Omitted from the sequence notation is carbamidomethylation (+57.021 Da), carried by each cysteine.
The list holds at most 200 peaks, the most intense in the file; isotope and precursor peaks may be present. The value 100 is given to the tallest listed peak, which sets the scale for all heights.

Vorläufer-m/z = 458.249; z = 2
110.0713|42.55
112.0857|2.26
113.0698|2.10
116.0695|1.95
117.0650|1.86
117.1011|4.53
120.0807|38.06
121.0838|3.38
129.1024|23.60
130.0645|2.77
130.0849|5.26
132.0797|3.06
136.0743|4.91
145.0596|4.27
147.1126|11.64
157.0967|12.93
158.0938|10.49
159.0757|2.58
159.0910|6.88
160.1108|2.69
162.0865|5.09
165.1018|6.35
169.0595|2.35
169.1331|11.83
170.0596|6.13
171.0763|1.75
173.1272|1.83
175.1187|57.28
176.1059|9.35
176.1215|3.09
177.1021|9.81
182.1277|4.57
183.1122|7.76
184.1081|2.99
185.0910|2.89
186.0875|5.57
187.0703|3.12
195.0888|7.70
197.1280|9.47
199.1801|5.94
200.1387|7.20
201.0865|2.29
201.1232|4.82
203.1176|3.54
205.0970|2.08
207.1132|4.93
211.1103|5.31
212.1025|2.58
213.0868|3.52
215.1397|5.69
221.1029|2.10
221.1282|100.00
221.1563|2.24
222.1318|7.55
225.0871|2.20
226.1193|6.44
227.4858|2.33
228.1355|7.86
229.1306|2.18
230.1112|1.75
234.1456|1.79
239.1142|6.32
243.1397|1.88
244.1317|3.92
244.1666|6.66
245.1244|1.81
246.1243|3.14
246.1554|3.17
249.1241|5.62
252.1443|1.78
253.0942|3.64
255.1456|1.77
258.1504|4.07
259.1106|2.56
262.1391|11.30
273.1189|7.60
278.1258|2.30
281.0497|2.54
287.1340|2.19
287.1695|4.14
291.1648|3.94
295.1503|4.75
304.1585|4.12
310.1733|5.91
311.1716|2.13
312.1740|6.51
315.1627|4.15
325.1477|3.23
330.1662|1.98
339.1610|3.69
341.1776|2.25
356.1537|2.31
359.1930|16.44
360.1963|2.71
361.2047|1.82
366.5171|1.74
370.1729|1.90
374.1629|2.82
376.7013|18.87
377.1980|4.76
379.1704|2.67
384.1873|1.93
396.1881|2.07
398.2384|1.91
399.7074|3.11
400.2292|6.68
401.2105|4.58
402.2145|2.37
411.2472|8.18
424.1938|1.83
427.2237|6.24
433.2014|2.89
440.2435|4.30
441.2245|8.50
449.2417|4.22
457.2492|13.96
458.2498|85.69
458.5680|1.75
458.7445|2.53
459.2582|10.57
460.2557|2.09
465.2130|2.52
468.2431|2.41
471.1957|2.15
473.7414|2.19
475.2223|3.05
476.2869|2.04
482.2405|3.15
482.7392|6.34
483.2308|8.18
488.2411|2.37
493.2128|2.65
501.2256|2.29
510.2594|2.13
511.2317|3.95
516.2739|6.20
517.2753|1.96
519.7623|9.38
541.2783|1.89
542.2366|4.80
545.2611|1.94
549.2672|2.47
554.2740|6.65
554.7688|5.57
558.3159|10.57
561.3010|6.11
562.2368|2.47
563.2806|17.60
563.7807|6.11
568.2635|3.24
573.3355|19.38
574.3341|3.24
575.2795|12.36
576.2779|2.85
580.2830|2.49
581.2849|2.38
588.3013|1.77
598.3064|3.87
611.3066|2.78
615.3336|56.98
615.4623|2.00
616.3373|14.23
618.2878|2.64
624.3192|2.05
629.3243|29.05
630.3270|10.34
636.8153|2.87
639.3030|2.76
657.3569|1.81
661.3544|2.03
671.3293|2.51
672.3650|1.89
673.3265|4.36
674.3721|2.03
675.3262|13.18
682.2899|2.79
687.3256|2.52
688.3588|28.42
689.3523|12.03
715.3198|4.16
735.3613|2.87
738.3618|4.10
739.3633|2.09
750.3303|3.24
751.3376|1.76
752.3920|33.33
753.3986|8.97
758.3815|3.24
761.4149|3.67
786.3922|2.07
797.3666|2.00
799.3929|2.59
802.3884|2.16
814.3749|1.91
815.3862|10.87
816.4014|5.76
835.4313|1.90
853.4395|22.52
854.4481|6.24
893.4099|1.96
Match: VQLSSPER
Assignment confidence: 85%
Runners-up: none of these, probability 15%
Bond coverage: 6 of 7
Organism: Bos taurus
Measured neutral mass: 914.483 Da
Order taken from the database: V1-Q2
Fragment annotation: 112.0857 immonium R-NH3, 158.0938 y1-NH3, 175.1187 y1, 176.1215 y1 13C, 200.1387 a2, 211.1103 b2-NH3, 228.1355 b2, 287.1340 y2-NH3, 304.1585 y2, 384.1873 y3-NH3, 399.7074 y7-H2O²⁺, 401.2105 y3, 402.2145 y3 13C, 449.2417 prec-H2O²⁺, 458.2498 prec²⁺, 488.2411 y4, 575.2795 y5, 576.2779 y5 13C, 671.3293 y6-NH3, 688.3588 y6, 799.3929 y7-NH3

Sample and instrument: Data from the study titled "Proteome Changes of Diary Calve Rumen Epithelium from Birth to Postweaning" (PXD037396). Taxonomy: Bos taurus. The sample: strain: Holstein; material: rumen epithelium. Digestion enzyme: trypsin. These are HCD spectra acquired on Q Exactive HF.